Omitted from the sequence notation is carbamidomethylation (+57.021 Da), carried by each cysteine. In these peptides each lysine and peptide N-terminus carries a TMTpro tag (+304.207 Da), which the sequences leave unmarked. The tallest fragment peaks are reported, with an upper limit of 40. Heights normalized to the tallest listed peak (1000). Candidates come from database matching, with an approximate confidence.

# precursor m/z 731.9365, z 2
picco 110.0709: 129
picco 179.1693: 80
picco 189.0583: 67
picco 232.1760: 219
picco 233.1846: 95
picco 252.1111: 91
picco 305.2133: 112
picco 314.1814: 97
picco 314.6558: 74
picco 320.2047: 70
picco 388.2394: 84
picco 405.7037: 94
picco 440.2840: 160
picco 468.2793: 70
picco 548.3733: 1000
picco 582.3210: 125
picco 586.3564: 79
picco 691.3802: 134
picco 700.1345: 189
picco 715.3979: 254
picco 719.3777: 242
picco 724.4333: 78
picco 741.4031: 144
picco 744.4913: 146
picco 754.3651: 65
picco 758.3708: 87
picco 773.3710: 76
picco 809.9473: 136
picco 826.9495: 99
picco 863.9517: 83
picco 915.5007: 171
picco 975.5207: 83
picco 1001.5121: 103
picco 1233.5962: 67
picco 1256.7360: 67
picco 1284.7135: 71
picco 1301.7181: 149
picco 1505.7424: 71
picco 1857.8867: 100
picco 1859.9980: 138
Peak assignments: 110.07 imm. H, 252.11 int. GGH, 305.21 tag ion, 440.28 a1, 468.28 b1, 548.37 y2, 582.32 b3, 691.38 a4, 719.38 b4, 744.49 y4, 915.50 b6
Suggested sequence: YGGHPVPK
ID confidence: very high
Chemical formula: C56[13C]14H109N13[15N]4O16 | Precursor error: -0.3 ppm | Bond coverage: 4 of 7 | From protein: Filamin-C (FLNC, Q14315) | Protein positions: 1230-1237 | Taxon: Homo sapiens

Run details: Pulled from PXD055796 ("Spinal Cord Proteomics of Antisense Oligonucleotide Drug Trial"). The sample analysed here came from Homo sapiens. Experimental condition: run type: fraction series; material: spinal cord tissue; extract: high-pH reversed-phase peptide fraction; fraction: 05. Proteolysis: trypsin. Instrument: Orbitrap Astral; fragmentation: HCD.